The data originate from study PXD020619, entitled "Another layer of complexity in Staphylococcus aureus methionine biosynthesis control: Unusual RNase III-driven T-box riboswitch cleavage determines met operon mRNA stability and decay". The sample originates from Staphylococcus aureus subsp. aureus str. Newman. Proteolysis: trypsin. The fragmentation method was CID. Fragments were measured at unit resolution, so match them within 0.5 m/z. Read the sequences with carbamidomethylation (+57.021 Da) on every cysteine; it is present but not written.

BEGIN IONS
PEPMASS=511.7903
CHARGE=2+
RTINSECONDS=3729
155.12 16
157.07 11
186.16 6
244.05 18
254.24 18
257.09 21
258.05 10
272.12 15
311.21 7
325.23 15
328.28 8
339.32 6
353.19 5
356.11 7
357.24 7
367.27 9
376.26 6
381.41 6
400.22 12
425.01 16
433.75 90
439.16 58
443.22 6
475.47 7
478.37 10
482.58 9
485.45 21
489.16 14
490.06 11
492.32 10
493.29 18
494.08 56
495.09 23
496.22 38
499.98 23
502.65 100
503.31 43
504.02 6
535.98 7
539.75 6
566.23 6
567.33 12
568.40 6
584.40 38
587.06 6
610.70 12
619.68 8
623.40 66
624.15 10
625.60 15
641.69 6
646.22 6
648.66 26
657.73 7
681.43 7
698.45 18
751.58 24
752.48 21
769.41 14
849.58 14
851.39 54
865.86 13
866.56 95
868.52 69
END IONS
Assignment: GVDQLANAVK[Label:13C(6)15N(2)] - near certain, 99%
Modifications: a heavy SILAC label on K10 | Mass error: +1.3 ppm | Intensity explained: 53% | Backbone bonds with an ion: 7 of 9 | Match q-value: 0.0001 | Species: Staphylococcus aureus | Neutral mass: 1021.566 Da | Order not shown by the fragments: G1-V2, L5-A6
Identified fragments:
m/z 155.12: y1
m/z 157.07: b2
m/z 254.24: y2
m/z 272.12: b3
m/z 325.23: y3
m/z 376.26: y7^2+
m/z 400.22: b4
m/z 433.75: y8^2+
m/z 439.16: y4
m/z 493.29: y5-NH3
m/z 502.65: precursor-H2O^2+
m/z 567.33: b6-NH3
m/z 568.40: b6-NH3 isotope
m/z 584.40: b6
m/z 623.40: y6
m/z 681.43: b7-NH3
m/z 698.45: b7
m/z 751.58: y7
m/z 769.41: b8
m/z 866.56: y8
m/z 868.52: b9